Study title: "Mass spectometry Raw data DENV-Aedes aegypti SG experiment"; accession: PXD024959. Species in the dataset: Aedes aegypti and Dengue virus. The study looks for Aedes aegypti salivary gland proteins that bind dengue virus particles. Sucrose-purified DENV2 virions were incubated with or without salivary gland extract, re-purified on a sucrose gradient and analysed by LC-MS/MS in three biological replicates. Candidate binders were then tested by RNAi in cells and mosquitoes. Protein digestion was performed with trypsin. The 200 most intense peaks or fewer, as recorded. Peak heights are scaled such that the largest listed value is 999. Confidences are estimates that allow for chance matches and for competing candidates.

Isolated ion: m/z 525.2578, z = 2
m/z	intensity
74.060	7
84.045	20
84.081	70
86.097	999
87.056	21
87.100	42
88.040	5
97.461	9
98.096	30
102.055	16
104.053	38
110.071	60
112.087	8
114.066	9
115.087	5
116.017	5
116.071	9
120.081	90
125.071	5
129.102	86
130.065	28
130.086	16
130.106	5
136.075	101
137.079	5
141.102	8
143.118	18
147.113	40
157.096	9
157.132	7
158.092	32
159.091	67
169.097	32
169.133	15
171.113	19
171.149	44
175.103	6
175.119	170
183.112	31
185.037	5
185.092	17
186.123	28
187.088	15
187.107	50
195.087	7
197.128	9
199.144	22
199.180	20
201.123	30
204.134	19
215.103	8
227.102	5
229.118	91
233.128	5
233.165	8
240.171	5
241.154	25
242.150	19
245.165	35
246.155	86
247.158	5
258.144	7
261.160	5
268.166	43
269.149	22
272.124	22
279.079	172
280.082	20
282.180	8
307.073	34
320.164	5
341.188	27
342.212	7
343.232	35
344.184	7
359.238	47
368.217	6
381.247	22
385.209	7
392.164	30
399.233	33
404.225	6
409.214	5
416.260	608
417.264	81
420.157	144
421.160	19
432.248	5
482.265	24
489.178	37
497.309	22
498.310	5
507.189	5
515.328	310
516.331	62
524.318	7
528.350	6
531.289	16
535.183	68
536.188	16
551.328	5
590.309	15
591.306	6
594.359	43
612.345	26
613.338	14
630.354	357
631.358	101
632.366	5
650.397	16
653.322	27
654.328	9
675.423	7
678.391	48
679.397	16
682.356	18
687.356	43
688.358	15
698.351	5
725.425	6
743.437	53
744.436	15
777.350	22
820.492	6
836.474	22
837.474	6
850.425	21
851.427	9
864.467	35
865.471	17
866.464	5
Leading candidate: C(+39.99)YLDVGLAR
Estimated confidence: 0.75
Observed mass: 1048.501 Da
Fragment matches: y1 at 175.119, y2 at 246.155, y3 at 359.238, y4 at 416.260, y5 at 515.328, y6 at 630.354, y7 at 743.437, b2 at 307.073, b3 at 420.157, b4 at 535.183, y1-NH3 at 158.092, y3-NH3 at 342.212, y4-NH3 at 399.233, y6-H2O at 612.345, y7-H2O at 725.425, a1 at 116.017, a2 at 279.079, a3 at 392.164, a4 at 507.189, VG-CO internal at 129.102, GL-CO internal at 143.118, VG internal at 157.096, GL internal at 171.113, DV-CO internal at 187.107, LD-CO internal at 201.123, DV internal at 215.103, LD internal at 229.118, GLA internal at 242.150, DVG internal at 272.124, LDVG internal at 385.209, imm L/I at 86.097, imm D at 88.040, imm R-NH3 at 112.087, imm Y at 136.075, imm L/I M+1 at 87.100, VG-CO internal M+1 at 130.106, imm Y M+1 at 137.079, y2 M+1 at 247.158, a2 M+1 at 280.082, y4 M+1 at 417.264, b3 M+1 at 421.160, y5 M+1 at 516.331, b4 M+1 at 536.188, y6 M+1 at 631.358, y6 M+2 at 632.366, y7 M+1 at 744.436